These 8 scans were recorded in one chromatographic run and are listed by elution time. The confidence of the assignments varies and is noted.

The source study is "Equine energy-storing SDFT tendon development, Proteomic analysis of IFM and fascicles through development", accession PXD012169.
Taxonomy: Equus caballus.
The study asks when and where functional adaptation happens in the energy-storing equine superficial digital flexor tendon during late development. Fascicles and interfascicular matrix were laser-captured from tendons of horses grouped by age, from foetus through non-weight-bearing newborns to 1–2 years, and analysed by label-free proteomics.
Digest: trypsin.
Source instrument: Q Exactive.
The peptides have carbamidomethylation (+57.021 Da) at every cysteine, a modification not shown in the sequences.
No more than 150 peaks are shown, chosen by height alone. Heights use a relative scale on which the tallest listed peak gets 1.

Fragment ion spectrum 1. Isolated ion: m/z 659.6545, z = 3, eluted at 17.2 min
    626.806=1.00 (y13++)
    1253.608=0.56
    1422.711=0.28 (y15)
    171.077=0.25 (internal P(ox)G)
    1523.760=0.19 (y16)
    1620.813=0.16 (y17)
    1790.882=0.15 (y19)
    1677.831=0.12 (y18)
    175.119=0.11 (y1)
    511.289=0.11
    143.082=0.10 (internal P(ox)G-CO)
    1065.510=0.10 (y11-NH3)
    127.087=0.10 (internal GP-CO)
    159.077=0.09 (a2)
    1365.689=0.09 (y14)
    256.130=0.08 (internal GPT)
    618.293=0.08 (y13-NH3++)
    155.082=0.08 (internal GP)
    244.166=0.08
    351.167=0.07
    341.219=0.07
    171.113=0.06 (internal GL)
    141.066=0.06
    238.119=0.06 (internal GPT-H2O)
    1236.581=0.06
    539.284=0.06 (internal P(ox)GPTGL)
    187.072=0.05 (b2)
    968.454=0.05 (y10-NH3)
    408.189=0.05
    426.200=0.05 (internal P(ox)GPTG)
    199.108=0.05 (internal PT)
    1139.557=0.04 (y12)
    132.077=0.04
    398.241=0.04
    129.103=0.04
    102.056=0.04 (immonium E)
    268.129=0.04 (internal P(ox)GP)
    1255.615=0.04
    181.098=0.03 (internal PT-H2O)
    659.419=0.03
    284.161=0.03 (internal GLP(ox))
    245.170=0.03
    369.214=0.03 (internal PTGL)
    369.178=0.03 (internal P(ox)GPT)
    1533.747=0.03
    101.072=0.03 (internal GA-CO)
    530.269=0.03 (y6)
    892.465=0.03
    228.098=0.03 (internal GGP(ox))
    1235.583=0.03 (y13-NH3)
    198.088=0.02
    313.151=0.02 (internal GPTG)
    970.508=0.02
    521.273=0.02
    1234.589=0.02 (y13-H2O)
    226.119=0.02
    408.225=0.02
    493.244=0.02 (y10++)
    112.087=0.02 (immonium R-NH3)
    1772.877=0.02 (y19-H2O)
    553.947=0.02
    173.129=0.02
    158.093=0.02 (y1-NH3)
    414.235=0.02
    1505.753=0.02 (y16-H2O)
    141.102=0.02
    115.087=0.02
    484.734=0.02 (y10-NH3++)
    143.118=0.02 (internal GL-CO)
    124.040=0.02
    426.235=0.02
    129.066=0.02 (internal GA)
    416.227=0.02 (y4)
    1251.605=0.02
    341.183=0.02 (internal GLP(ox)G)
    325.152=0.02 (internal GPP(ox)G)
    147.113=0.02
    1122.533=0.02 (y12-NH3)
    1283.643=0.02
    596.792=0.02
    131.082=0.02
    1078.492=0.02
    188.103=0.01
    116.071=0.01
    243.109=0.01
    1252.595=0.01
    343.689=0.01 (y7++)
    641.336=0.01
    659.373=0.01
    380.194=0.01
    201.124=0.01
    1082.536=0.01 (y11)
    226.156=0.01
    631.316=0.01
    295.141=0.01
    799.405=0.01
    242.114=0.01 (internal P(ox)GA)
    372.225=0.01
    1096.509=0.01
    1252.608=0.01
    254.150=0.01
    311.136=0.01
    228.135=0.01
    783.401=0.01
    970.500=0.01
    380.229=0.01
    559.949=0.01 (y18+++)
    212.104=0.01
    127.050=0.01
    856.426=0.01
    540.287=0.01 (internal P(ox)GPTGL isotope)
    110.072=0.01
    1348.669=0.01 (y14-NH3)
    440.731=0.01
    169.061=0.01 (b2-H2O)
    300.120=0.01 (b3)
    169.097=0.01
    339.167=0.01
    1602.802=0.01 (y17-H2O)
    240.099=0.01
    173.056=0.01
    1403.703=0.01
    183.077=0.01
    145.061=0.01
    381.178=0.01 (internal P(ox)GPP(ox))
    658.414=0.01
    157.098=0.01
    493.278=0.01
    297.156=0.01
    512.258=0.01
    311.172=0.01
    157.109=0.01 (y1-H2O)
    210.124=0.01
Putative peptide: GEP(ox)GPTGLP(ox)GPP(ox)GERGGP(ox)GAR
Estimated probability: 70%

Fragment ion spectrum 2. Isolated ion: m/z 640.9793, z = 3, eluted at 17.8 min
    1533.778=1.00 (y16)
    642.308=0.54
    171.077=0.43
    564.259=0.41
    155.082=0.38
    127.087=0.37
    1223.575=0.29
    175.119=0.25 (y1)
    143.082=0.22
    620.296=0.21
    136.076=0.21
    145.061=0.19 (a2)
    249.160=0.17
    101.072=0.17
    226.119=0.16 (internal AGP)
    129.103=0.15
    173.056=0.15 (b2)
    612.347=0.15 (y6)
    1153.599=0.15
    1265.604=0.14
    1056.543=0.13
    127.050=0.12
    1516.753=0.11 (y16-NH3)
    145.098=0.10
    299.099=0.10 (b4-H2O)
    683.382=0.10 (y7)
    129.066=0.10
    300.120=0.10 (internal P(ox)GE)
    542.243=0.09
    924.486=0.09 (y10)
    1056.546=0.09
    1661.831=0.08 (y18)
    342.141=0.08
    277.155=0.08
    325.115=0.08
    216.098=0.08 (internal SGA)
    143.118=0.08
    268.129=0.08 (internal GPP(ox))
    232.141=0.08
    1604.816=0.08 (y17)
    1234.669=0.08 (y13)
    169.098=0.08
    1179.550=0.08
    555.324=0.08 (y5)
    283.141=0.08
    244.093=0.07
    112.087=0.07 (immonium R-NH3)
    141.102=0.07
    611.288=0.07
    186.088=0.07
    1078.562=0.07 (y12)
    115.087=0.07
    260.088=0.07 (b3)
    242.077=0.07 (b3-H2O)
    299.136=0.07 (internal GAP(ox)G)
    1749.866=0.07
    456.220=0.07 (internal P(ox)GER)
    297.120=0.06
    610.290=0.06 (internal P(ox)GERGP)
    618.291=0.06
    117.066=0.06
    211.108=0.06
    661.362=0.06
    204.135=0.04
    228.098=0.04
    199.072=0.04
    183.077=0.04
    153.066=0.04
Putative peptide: GDSGAP(ox)GERGPP(ox)GAAGPP(ox)GLR
Estimated probability: 70%

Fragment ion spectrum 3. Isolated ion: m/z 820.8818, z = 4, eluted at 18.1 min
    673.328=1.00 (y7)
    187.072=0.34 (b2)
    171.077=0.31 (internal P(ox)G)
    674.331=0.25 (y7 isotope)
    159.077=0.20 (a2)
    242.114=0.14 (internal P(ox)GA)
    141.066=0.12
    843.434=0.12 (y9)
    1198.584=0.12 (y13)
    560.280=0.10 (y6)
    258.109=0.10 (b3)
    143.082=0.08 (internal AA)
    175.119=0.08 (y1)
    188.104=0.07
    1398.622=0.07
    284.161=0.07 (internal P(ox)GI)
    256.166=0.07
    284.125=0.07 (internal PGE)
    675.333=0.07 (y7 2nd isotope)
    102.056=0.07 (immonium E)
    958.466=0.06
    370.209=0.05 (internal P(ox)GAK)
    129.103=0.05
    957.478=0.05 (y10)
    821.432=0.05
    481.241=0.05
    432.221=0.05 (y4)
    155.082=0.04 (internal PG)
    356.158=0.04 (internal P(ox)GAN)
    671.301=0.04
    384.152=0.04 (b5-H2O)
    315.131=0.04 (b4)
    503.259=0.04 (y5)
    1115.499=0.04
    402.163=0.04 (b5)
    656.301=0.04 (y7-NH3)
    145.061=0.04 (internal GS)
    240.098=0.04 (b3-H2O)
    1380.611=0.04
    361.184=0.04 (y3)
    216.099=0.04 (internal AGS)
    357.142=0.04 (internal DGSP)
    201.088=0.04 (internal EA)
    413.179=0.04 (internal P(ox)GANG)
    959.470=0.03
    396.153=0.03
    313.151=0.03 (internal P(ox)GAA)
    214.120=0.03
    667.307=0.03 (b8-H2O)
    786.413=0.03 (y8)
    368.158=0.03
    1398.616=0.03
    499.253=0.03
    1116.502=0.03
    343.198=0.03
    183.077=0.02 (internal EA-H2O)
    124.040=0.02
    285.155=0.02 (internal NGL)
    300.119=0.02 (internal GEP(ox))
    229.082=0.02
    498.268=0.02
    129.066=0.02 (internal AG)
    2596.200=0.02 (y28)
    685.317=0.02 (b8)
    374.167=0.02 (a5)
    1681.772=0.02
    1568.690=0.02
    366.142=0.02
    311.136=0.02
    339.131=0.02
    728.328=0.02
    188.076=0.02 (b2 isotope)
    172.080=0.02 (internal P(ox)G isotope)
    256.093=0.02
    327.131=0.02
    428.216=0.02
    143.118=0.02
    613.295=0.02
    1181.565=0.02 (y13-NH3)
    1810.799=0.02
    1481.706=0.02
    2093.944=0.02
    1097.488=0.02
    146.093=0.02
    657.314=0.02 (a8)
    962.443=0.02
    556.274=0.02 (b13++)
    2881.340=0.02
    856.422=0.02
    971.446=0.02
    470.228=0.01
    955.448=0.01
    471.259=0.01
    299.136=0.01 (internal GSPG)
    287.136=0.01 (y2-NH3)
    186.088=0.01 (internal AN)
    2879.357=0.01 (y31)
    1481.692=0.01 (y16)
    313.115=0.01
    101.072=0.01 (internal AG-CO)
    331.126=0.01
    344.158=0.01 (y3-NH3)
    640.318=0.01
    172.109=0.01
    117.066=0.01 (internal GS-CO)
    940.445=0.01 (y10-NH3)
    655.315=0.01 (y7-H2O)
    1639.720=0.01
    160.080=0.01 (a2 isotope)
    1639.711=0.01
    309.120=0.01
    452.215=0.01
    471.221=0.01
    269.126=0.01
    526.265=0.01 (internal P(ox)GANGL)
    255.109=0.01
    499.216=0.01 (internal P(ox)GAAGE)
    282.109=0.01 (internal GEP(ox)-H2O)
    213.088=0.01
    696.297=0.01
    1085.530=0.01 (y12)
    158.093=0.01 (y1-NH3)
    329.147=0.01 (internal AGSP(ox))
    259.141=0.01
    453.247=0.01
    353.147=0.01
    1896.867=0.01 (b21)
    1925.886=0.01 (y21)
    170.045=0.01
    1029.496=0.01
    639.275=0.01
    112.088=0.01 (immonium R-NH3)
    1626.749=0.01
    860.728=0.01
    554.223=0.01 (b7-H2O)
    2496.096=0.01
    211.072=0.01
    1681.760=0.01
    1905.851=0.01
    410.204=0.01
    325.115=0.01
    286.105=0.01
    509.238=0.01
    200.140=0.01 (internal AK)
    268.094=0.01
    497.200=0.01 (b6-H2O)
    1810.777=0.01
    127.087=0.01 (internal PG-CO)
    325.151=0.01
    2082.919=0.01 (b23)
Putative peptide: GEAGSP(ox)GIP(ox)GAKGEDGKDGSPGEP(ox)GANGLP(ox)GAAGER
Estimated probability: 50%
Also possible: GEAGSP(ox)GIPGAKGEDGKDGSP(ox)GEP(ox)GANGLP(ox)GAAGER 25%
Same sequence; the site is what is uncertain.

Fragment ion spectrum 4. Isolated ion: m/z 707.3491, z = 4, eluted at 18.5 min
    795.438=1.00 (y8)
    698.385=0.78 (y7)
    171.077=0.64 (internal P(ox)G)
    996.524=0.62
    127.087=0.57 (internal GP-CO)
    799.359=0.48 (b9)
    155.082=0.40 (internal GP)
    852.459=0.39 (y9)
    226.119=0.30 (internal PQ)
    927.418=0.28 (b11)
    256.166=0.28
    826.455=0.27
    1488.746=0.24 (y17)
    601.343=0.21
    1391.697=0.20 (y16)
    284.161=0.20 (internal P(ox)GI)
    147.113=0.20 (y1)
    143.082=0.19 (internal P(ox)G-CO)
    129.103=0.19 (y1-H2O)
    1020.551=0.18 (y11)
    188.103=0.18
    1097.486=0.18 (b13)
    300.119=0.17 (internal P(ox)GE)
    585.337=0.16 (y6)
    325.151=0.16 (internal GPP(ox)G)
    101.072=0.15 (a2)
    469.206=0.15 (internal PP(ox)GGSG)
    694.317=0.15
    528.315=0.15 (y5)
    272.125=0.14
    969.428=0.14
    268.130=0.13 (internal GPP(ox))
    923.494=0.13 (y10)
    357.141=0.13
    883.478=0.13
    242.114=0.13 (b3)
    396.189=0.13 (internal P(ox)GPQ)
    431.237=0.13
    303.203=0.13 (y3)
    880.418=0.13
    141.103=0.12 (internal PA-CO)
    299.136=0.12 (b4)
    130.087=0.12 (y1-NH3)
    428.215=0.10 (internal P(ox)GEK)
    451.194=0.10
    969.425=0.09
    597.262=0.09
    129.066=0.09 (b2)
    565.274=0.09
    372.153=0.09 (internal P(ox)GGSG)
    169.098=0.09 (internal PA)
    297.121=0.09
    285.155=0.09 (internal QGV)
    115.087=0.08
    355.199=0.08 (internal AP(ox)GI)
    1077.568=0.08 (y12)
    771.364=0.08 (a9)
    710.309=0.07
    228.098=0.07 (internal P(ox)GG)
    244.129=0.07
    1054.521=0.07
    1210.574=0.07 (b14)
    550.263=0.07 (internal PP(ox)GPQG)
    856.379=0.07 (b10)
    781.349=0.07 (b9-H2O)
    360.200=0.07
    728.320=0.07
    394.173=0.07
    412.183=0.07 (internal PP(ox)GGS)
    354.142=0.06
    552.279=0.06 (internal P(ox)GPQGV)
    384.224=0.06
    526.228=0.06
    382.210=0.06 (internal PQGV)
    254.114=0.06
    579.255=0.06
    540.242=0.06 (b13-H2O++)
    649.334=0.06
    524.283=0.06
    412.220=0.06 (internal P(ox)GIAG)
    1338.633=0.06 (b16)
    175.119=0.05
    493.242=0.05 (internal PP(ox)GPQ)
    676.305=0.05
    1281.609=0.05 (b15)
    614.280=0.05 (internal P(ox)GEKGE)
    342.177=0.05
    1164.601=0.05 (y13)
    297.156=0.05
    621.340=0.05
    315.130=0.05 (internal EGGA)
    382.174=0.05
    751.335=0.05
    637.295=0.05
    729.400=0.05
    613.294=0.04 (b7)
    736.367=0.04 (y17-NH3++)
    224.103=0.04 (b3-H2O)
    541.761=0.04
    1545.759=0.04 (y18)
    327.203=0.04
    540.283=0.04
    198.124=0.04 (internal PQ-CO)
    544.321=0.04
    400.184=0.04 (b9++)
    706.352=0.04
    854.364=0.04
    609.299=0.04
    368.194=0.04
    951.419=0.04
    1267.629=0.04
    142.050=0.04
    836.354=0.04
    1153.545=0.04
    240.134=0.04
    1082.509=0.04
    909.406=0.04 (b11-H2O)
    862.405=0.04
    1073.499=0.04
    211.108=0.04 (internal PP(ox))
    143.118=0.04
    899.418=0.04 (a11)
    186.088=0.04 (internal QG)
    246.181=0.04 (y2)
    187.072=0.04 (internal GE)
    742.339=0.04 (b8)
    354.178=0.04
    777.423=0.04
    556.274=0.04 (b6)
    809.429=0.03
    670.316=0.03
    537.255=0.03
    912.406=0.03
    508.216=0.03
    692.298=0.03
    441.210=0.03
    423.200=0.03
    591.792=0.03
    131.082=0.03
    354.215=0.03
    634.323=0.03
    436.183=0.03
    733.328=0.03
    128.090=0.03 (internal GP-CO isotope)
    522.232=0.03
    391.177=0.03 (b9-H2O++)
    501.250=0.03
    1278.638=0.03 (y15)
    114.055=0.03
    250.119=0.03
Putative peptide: GAP(ox)GEKGEGGAP(ox)GIAGPP(ox)GGSGPAGPP(ox)GPQGVK
Estimated probability: 65%

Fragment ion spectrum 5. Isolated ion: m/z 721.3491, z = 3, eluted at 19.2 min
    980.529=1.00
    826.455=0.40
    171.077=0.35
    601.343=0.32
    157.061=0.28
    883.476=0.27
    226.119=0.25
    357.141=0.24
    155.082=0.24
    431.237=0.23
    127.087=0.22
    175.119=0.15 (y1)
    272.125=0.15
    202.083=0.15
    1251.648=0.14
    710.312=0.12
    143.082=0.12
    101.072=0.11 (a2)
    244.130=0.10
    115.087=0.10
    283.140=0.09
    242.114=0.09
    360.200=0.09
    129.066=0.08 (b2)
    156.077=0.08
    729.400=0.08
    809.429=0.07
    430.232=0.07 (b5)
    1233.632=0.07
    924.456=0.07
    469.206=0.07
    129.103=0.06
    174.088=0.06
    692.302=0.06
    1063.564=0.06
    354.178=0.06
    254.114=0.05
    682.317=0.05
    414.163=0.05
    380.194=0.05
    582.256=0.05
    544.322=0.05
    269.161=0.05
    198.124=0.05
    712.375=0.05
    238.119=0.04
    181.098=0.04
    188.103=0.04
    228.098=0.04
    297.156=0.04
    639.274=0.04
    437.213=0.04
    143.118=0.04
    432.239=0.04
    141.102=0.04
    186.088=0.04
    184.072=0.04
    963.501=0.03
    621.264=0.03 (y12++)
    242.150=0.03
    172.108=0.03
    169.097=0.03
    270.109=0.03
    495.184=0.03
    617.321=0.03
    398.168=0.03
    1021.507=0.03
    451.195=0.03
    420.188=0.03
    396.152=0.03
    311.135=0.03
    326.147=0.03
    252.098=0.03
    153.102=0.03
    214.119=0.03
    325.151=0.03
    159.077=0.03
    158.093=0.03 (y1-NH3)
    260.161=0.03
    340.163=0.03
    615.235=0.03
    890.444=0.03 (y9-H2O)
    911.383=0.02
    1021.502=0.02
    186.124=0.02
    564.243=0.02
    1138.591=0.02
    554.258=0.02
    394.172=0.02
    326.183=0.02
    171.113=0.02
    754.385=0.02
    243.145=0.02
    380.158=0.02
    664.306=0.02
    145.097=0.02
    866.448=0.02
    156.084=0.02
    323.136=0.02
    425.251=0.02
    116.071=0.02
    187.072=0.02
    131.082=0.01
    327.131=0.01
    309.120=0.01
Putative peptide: AGTLSITEFADM(ox)LSGNASGFR picked at isotope +1
Estimated probability: 60%
Also possible: AVATSGYNMTCNAWRFRR picked at isotope +1 5%
The fragments do not clearly separate these candidates.

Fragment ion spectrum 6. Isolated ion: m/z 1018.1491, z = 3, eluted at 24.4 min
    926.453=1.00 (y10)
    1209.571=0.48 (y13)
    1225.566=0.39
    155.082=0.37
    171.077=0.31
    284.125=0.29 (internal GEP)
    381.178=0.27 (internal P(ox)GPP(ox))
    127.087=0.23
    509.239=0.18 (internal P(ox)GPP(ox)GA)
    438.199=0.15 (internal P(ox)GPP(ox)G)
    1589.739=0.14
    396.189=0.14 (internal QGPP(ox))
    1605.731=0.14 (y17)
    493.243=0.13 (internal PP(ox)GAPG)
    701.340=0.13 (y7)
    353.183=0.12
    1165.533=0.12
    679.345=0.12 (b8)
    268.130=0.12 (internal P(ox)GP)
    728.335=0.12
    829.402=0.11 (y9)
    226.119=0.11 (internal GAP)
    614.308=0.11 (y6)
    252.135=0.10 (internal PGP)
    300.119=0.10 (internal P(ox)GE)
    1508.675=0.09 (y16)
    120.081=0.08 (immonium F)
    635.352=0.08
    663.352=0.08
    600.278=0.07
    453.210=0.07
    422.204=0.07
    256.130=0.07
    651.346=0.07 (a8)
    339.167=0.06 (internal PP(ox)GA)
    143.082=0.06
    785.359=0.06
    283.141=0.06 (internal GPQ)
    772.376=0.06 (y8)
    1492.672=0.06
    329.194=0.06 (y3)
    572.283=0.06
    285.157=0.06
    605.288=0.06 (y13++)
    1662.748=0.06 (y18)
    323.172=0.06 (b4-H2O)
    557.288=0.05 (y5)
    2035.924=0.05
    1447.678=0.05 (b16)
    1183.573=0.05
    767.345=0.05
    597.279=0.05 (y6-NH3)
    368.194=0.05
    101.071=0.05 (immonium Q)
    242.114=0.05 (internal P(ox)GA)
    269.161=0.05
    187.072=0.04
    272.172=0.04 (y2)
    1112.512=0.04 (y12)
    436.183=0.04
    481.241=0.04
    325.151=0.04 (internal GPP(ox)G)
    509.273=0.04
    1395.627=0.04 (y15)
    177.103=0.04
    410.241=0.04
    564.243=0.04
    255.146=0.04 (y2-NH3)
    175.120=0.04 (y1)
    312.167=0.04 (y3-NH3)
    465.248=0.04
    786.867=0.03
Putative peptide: GLP(ox)GPP(ox)GAPGPQGFQGPP(ox)GEPGEPGASGPMGPR
Estimated probability: 35%
Also possible: GLP(ox)GPPGAP(ox)GPQGFQGPP(ox)GEPGEPGASGPMGPR 30%
Same sequence; the site is what is uncertain.

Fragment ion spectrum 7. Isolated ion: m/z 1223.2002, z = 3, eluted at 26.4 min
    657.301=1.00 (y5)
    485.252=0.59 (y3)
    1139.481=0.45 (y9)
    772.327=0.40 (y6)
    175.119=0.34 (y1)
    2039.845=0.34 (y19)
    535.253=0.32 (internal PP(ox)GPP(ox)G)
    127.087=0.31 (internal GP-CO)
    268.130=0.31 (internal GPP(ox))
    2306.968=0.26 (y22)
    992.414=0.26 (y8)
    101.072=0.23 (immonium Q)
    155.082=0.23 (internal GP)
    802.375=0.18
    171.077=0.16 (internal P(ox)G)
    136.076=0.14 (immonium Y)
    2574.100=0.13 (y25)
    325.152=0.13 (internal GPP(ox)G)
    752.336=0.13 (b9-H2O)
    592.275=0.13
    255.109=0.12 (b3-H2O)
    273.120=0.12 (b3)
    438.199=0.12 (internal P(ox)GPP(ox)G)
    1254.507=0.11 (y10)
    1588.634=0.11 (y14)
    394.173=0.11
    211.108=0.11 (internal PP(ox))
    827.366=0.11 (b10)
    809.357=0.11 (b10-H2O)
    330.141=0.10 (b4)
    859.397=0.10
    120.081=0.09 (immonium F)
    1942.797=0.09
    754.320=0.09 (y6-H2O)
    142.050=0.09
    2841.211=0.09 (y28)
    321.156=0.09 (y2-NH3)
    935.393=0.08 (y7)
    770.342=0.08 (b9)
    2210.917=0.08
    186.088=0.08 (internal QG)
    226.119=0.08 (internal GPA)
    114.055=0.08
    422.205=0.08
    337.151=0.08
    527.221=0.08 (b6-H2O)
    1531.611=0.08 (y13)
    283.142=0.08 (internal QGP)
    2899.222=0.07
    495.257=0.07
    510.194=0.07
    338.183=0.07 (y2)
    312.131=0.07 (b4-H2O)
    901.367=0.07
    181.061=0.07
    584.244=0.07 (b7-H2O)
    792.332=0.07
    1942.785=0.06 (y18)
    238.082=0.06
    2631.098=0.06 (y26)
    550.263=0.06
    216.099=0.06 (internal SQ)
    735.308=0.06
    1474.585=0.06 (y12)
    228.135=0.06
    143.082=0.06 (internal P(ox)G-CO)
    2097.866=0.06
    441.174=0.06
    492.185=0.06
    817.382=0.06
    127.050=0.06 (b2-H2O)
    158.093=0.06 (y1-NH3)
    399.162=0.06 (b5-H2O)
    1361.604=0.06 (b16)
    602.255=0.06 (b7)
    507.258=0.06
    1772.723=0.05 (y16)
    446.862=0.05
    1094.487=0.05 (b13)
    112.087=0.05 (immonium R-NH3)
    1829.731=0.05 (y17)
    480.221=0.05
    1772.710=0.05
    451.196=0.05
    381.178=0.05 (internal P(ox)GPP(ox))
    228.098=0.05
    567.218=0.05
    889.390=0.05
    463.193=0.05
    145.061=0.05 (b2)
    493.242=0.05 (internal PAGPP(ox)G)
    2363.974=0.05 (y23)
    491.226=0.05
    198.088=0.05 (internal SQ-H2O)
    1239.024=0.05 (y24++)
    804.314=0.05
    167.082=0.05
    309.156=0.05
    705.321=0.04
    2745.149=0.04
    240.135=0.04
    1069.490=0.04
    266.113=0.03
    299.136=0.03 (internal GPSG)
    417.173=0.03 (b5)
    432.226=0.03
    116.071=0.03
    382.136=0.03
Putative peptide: GSQGSQGPAGPP(ox)GPP(ox)GPP(ox)GPP(ox)GPSGGGYDFGYDGDFYR
Estimated probability: 65%

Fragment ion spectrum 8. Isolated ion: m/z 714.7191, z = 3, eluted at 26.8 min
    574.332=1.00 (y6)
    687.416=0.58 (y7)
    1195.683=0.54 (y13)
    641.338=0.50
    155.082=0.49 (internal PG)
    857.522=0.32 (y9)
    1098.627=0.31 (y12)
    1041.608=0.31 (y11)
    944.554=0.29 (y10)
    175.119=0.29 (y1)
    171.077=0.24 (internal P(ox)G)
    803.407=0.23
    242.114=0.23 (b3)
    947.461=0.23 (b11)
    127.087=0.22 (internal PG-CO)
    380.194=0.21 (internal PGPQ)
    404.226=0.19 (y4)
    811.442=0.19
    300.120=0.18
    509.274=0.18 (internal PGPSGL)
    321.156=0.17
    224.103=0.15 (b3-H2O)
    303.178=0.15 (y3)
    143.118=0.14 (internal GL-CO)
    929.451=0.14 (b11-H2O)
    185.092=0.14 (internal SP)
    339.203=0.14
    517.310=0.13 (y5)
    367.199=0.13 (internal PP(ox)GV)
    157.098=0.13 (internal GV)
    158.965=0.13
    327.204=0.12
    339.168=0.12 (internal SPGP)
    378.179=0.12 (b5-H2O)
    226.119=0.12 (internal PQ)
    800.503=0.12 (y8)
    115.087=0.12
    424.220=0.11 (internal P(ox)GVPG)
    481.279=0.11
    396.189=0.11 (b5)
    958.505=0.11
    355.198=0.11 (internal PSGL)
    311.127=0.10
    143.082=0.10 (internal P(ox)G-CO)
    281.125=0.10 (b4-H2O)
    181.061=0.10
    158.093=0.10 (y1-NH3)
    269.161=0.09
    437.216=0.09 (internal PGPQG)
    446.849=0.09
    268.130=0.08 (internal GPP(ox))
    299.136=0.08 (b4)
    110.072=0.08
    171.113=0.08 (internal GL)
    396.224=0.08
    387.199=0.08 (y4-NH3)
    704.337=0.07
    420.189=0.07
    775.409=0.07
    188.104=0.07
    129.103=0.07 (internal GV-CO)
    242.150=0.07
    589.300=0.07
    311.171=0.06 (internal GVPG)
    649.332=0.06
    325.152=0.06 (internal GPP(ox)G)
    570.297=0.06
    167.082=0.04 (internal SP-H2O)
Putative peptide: GSPGPQGPP(ox)GVPGPSGLIGITGAR
Estimated probability: 65%